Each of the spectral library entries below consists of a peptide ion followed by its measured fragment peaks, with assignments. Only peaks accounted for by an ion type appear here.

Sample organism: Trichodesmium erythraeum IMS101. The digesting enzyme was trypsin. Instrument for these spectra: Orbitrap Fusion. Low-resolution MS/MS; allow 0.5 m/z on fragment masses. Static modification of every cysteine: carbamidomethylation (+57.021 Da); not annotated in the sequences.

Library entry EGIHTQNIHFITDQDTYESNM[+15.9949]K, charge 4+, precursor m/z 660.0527
136.0 100 imm Y
334.1 30 b6++
495.2 71 y4+
515.7 59 b9++
589.2 57 b10++
624.2 85 y5+
625.2 29 y5+ iso1
753.8 54 b13++
787.3 72 y6+
788.2 30 y6+ iso1
875.4 48 b15++ or b8-H2O+
893.4 38 b8+
Reliability: high

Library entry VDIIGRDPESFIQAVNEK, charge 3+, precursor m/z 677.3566
147.0 64 y1+
187.0 50 a2+
215.0 99 b2+
390.1 84 y3+
489.2 57 y4+
560.2 89 y5+
688.2 94 y6+
795.8 100 y14++
801.4 76 y7+
802.3 50 y7+ iso1
851.8 75 y15++
908.3 72 y16++
1082.4 52 b10+
Reliability: high

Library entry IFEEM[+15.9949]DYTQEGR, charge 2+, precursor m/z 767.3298
232.1 28 y2+
233.1 55 a2+
261.1 33 b2+
489.2 26 y4+
590.2 77 y5+
591.2 28 y5+ iso1
753.3 100 y6+
868.3 82 y7+
869.3 25 y7+ iso1
1015.2 23 y8+
1144.3 33 y9+
1273.4 19 y10+
Reliability: high

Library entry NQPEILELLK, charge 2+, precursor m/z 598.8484
147.0 41 y1+
215.1 30 a2+
243.0 85 b2+
340.1 39 b3+
451.1 36 b4-H2O+
477.7 42 y8++
502.3 36 y4+
582.2 61 b5+
615.3 56 y5+
695.2 70 b6+
728.4 41 y6+
954.4 100 y8+
Reliability: high

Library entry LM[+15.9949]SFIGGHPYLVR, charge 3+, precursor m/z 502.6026
136.0 9 imm Y
175.0 24 y1+
233.1 12 a2+
261.1 8 b2+
324.1 9 y5++ or b6-H2O++
348.1 7 b3+
387.2 14 y3+
449.7 12 y8++
506.2 19 y9++
550.3 20 y4+
630.3 13 y5-NH3+
647.3 100 y5+
648.3 41 y5+ iso1
841.4 11 y7+
898.4 54 y8+
899.4 28 y8+ iso1
1011.4 15 y9+
1012.4 11 y9+ iso1
Reliability: high